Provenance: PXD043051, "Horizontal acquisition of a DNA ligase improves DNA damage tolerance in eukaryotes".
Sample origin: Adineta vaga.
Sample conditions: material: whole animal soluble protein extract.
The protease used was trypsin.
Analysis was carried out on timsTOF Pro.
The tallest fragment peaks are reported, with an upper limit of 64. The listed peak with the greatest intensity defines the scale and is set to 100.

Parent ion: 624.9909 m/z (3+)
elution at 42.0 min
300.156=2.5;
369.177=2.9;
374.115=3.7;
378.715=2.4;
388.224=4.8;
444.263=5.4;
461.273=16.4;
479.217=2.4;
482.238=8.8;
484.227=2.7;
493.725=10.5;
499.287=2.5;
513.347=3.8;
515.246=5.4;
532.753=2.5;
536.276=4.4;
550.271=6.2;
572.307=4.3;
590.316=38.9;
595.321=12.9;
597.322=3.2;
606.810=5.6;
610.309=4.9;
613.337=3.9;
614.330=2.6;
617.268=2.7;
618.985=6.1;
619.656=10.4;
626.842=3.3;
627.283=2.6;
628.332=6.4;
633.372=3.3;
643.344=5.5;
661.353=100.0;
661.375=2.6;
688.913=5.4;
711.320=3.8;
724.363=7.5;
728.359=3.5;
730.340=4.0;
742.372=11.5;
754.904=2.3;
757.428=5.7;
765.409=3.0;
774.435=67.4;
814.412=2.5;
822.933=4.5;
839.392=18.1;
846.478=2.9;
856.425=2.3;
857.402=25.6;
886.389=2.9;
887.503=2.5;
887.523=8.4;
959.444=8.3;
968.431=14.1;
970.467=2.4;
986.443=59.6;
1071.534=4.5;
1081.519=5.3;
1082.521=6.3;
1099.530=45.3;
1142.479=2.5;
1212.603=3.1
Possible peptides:
- EVDRLEDELLQEKEK | 0.99
Modified residues: none
Calculated monoisotopic mass: 1871.9476 Da
Measured neutral mass: 1871.951 Da
Residues whose order the peaks leave open: E1-V2, R4-L5, Q11-K15
Fragment matches: y6-H2O++ 378.72; y7++ 444.26; b4-H2O 482.24; b8++ 493.73; int. LQEK 499.29; int. QEKE 515.25; b9++ 550.27; b5-H2O 595.32; b10++ 606.81; b5 613.34; prec-H2O+++ 618.99; y5-H2O 643.34; y5 661.35; b6-H2O 724.36; b6 742.37; y12++ 765.41; y6 774.44; y13-NH3++ 814.41; y13++ 822.93; b7-H2O 839.39; b7 857.40; y7 887.52; b8-H2O 968.43; b8 986.44; a9 1071.53; b9-H2O 1081.52; b9-H2O isotope 1082.52; b9 1099.53; b10 1212.60